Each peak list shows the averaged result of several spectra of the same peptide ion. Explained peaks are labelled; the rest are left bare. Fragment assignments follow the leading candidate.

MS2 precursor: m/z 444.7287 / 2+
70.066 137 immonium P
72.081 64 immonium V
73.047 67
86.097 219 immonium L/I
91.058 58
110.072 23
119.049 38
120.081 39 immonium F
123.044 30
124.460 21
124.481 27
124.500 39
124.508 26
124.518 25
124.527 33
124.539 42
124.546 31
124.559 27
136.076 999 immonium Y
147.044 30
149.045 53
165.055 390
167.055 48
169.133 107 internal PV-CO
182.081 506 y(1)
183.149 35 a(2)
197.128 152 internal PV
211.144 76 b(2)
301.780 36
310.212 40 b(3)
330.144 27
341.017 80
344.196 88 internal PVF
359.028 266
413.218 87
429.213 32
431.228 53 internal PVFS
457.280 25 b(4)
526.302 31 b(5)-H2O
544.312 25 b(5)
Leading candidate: IPVFSYY (almost certain)
Modifications: none | Molecular formula: C46H61N7O11 | Organism: Escherichia coli

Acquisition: Sample from Escherichia coli. The spectra were recorded with HCD fragmentation.